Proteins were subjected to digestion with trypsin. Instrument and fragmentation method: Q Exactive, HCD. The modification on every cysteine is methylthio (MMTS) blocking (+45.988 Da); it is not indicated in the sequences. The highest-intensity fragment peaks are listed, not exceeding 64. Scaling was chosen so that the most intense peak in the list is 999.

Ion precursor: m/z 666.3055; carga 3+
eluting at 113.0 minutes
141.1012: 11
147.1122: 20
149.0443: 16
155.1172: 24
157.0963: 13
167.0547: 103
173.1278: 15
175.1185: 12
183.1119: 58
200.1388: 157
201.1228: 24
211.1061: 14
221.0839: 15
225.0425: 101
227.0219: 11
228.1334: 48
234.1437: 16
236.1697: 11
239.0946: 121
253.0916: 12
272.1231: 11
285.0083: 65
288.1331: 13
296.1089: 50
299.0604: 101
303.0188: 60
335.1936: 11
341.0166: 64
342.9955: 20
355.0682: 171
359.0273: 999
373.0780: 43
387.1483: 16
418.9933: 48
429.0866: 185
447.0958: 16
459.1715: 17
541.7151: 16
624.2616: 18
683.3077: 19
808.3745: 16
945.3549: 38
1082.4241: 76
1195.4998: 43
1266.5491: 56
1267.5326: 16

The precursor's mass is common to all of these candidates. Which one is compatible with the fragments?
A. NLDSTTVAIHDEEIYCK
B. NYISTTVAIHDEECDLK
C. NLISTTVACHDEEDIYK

Choice A, NLDSTTVAIHDEEIYCK. The b and y ion matches total 9 for A, 1 for B and 2 for C.

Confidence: 0.99
Ions assigned: {"147.11": "y1", "200.14": "a2", "211.11": "b2-NH3", "228.13": "b2", "296.11": "y2", "459.17": "y3", "541.72": "y8++", "683.31": "y11++", "1082.42": "y8", "1195.50": "y9", "1266.55": "y10"}